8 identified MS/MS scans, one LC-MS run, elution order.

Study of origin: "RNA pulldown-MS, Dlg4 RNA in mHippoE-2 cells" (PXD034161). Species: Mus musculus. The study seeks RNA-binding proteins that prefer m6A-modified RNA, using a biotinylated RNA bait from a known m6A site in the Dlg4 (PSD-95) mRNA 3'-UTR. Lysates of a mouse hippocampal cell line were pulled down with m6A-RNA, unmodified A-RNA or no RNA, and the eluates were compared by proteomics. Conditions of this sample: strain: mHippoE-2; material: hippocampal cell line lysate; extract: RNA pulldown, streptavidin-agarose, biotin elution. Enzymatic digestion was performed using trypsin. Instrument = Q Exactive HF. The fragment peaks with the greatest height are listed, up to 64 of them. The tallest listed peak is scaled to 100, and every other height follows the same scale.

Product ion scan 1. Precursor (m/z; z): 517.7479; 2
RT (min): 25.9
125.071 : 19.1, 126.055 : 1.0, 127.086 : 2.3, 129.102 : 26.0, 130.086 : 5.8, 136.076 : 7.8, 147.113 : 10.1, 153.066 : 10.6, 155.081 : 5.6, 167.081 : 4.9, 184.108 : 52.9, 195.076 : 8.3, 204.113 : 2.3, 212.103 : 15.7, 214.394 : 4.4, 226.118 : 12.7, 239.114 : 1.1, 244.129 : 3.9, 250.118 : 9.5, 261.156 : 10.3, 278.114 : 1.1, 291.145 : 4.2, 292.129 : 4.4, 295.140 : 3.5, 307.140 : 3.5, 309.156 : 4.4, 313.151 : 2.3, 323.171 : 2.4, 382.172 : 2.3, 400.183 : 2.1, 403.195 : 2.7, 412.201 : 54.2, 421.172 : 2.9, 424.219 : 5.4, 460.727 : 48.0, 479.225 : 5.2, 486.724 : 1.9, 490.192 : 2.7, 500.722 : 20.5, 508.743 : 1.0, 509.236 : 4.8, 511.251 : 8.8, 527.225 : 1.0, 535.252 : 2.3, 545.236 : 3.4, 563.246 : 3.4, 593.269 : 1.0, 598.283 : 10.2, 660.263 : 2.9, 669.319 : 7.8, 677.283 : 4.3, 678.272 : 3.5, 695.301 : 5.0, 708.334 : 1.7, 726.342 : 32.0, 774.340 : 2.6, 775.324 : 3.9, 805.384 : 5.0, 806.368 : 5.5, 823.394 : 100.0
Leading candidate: NPPGASSYNK 0.99
Mods: none; Protein match: Heterogeneous nuclear ribonucleoprotein U-like protein 1 (Hnrnpul1, Q8VDM6)
Peak labels: 147.113 (y1); 261.156 (y2); 424.219 (y3); 511.251 (y4); 598.283 (y5); 669.319 (y6); 726.342 (y7); 823.394 (y8); 412.201 (y8 2+); 460.727 (y9 2+); 212.103 (b2); 309.156 (b3); 774.340 (b8); 129.102 (y1-H2O); 130.086 (y1-NH3); 244.129 (y2-NH3); 708.334 (y7-H2O); 805.384 (y8-H2O); 806.368 (y8-NH3); 403.195 (y8-H2O 2+); 195.076 (b2-NH3); 291.145 (b3-H2O); 292.129 (b3-NH3); 593.269 (b7-H2O); 184.108 (a2); 508.743 (prec-H2O 2+); 509.236 (prec-NH3 2+); 127.086 (int(PG-CO)); 155.081 (int(PG)); 226.118 (int(PGA)); 250.118 (int(YN-CO)); 278.114 (int(YN)); 313.151 (int(PGAS)); 323.171 (int(PPGA)); 400.183 (int(PGASS)); 563.246 (int(PGASSY)); 136.076 (imm(Y))

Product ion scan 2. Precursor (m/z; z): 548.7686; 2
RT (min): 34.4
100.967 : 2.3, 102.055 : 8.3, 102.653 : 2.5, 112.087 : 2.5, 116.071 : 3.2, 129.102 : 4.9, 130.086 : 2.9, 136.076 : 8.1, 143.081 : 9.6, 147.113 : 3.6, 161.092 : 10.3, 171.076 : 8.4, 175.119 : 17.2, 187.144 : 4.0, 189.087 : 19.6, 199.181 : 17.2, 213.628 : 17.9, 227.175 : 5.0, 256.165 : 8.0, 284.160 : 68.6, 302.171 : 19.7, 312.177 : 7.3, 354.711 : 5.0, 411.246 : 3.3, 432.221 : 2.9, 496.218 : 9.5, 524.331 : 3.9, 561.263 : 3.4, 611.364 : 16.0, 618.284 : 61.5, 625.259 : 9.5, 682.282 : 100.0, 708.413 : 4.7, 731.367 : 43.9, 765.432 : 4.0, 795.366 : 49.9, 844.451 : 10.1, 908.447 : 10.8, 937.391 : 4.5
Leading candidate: STIIGESM[+15.9949]SR 0.99
Mods: oxidation on M8; Protein match: Arginine--tRNA ligase, cytoplasmic (Rars1, Q9D0I9)
Peak labels: 175.119 (y1); 496.218 (y4); 625.259 (y5); 682.282 (y6); 795.366 (y7); 908.447 (y8); 189.087 (b2); 302.171 (b3); 432.221 (y4-CH4SO); 561.263 (y5-CH4SO); 618.284 (y6-CH4SO); 731.367 (y7-CH4SO); 844.451 (y8-CH4SO); 171.076 (b2-H2O); 284.160 (b3-H2O); 161.092 (a2); 199.181 (int(II-CO)); 227.175 (int(II)); 102.055 (imm(E)); 112.087 (imm(R-NH3))

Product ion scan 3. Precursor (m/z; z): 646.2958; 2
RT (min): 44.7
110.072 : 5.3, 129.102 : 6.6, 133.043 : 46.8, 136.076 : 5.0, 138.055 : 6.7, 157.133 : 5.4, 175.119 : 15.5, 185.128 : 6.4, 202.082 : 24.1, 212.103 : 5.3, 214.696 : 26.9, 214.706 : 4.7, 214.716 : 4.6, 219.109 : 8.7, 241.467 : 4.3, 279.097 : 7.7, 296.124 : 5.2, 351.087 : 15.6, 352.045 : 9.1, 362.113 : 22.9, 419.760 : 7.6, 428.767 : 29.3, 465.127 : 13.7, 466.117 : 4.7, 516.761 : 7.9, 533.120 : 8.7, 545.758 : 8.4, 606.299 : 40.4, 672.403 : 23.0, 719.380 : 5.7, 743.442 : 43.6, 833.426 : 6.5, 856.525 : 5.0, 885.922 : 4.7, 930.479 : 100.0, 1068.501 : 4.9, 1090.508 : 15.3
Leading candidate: SNC[+57.0215]PNIGTSWR 0.99
Mods: carbamidomethylation on C3; Protein match: rRNA N(6)-adenosine-methyltransferase ZCCHC4 (Zcchc4, Q8BKW4)
Peak labels: 175.119 (y1); 606.299 (y5); 719.380 (y6); 833.426 (y7); 930.479 (y8); 1090.508 (y9); 545.758 (y9 2+); 202.082 (b2); 362.113 (b3); 212.103 (int(PN)); 133.043 (imm(C(cam)))

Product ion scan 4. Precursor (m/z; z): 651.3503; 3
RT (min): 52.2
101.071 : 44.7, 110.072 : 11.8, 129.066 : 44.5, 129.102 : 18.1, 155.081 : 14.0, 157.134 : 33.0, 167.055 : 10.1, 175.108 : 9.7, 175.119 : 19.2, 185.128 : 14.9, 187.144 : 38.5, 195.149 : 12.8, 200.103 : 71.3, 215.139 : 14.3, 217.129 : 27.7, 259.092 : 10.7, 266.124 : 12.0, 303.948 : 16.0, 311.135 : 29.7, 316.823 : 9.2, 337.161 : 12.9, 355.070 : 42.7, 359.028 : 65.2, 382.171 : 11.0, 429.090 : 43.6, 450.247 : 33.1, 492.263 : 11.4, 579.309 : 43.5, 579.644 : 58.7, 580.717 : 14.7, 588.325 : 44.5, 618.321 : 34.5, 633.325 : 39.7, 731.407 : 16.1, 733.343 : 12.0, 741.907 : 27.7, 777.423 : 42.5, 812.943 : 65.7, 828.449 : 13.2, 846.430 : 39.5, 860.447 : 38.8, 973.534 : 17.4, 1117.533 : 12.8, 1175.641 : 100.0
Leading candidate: GAAQAAGHLPHLQAFHVAR 0.90
Mods: none; Protein match: Methenyltetrahydrofolate synthase domain-containing protein (Mthfsd, Q3URQ7)
Peak labels: 175.119 (y1); 828.449 (y7); 1175.641 (y10); 588.325 (y10 2+); 741.907 (y13 2+); 777.423 (y14 2+); 812.943 (y15 2+); 129.066 (b2); 200.103 (b3); 311.135 (b4-NH3); 382.171 (b5-NH3); 618.321 (b13-NH3 2+); 101.071 (a2); 266.124 (int(AGH)); 337.161 (int(AAGH)); 450.247 (int(HLQA)); 110.072 (imm(H))

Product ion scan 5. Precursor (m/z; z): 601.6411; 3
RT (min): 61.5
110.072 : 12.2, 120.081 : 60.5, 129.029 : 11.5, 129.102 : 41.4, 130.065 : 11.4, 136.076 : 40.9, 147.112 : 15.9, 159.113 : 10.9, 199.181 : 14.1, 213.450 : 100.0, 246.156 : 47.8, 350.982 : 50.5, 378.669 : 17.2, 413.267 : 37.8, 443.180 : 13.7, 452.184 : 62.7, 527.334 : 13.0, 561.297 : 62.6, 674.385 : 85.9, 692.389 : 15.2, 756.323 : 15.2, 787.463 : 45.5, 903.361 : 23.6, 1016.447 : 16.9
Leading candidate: RDDPSGQM[+15.9949]LLLLSDAR 0.90
Mods: oxidation on M8; Protein match: Plectin (Plec, Q9QXS1)
Peak labels: 246.156 (y2); 561.297 (y5); 674.385 (y6); 787.463 (y7); 756.323 (b7); 378.669 (b7 2+); 903.361 (b8); 452.184 (b8 2+); 1016.447 (b9); 443.180 (b8-H2O 2+)

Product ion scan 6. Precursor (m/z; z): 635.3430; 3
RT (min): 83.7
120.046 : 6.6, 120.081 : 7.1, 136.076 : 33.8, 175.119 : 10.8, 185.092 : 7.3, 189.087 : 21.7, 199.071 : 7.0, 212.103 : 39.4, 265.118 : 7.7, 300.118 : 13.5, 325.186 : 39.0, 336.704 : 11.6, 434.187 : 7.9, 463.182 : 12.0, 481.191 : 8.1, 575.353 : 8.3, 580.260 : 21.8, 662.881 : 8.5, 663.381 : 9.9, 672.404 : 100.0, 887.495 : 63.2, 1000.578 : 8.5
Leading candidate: DTTYVPNLLSQPSSLIR 0.90
Mods: none; Protein match: Apoptosis-enhancing nuclease (Aen, Q9CZI9)
Peak labels: 175.119 (y1); 575.353 (y5); 672.404 (y6); 336.704 (y6 2+); 887.495 (y8); 1000.578 (y9); 662.881 (y12 2+); 481.191 (b4); 580.260 (b5); 199.071 (b2-H2O); 300.118 (b3-H2O); 463.182 (b4-H2O); 189.087 (a2); 185.092 (int(PS)); 212.103 (int(PN)); 265.118 (int(TY)); 325.186 (int(PNL)); 136.076 (imm(Y)); 663.381 (y12 2+ isotope)

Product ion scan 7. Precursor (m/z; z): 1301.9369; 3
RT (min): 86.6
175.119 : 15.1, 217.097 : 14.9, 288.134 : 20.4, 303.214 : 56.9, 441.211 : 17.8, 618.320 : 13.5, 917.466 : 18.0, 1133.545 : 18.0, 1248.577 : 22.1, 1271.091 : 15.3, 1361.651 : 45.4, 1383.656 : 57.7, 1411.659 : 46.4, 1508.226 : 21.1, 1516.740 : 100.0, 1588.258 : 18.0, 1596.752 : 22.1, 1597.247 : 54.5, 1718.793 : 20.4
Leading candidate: FSAYGWC[+57.0215]PLGPQC[+57.0215]PQSHDIDLIIDTDEAVAEDKR 0.90
Mods: carbamidomethylation on C7 and carbamidomethylation on C13; Protein match: Target of EGR1 protein 1 (Toe1, Q9D2E2)
Peak labels: 175.119 (y1); 303.214 (y2); 618.320 (y5); 917.466 (y8); 1133.545 (y10); 1248.577 (y11); 1361.651 (y12); 1411.659 (y25 2+); 1516.740 (y27 2+); 1596.752 (y28 2+); 1508.226 (y27-NH3 2+); 1588.258 (y28-NH3 2+); 217.097 (b2-H2O); 288.134 (b3-H2O); 1597.247 (y28 2+ isotope)

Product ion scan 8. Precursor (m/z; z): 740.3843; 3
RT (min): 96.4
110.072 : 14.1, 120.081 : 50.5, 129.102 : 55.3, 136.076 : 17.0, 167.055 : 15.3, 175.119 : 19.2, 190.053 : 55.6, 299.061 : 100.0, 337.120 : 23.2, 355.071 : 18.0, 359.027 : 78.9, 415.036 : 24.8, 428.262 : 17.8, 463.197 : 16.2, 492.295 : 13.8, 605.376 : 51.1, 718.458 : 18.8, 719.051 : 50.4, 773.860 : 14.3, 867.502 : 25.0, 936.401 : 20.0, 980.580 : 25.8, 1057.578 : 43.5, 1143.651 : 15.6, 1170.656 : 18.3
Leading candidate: KM[+15.9949]ESSVEELISDHLLAVFR 0.90
Mods: oxidation on M2; Protein match: tRNA pseudouridine synthase Pus10 (Pus10, Q9D3U0)
Peak labels: 175.119 (y1); 492.295 (y4); 605.376 (y5); 718.458 (y6); 428.262 (y7 2+); 1057.578 (y9); 1170.656 (y10); 936.401 (b8); 719.051 (prec-CH4SO 3+); 110.072 (imm(H)); 120.081 (imm(F))